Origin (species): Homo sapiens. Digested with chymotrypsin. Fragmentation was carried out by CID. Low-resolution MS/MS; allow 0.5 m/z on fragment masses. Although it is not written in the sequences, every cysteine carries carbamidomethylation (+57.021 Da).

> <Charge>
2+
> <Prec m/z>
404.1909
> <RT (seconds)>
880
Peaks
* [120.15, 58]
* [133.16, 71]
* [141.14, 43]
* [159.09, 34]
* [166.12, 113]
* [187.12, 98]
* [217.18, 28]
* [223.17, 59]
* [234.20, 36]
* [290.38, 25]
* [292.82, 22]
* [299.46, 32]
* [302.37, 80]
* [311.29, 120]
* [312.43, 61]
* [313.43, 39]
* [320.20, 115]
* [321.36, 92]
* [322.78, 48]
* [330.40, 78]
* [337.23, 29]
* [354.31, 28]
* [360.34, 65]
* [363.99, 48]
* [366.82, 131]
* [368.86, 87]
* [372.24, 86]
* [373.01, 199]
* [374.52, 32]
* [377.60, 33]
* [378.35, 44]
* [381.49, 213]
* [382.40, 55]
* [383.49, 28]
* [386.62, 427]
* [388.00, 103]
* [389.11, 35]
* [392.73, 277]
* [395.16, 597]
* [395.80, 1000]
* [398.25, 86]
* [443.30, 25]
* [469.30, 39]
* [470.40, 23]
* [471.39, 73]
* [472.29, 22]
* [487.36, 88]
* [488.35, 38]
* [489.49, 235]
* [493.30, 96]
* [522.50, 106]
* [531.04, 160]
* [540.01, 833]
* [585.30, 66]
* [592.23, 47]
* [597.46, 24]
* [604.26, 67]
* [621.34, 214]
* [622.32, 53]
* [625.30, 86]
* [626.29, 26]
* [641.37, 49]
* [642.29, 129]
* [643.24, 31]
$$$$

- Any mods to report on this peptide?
  None to report.

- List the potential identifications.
  ADQRNGF
Chance of being right: 0.99

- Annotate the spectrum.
  166.12 = y1+ +F; 223.17 = y2+ +G; 337.23 = y3+ +N; 493.30 = y4+ +R; 621.34 = y5+ +Q; 311.29 = y5++; 368.86 = y6++ +D; 187.12 = b2+ +AD; 471.39 = b4+ +QR; 585.30 = b5+ +N; 642.29 = b6+ +G; 320.20 = y3-NH3+; 625.30 = b6-NH3+; 159.09 = a2+; 443.30 = a4+; 395.16 = precursor-H2O++; 120.15 = immonium F; 472.29 = b4+ 13C; 622.32 = y5+ 13C; 626.29 = b6-NH3+ 13C; 643.24 = b6+ 13C

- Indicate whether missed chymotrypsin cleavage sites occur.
  Count: 0.

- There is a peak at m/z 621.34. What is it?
  The signal at m/z 621.34 corresponds to y5+, namely the last 5 residues (QRNGF), charge 1+.